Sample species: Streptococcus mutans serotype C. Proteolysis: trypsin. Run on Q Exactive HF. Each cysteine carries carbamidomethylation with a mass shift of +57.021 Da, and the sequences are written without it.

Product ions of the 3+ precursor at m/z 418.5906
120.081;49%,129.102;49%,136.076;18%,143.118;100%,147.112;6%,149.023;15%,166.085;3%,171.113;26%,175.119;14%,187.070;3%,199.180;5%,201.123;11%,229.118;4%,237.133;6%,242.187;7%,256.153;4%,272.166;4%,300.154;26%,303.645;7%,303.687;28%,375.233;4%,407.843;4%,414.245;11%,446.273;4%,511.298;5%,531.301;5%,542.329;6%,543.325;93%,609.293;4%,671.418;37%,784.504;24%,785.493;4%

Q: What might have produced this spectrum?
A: GLADIIKPALSR
Certainty: almost certain
Next best: none

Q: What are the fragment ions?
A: 143.118: a2; 171.113: b2; 175.119: y1; 187.070: internal AD; 201.123: internal LS; 229.118: internal DI; 242.187: internal IK; 272.166: y5^2; 300.154: internal LAD; 375.233: y3; 446.273: y4; 542.329: y10^2; 543.325: y5; 671.418: y6; 784.504: y7

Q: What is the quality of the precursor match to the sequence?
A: Compared with the calculated m/z (418.5907), the error amounts to -0.3 ppm.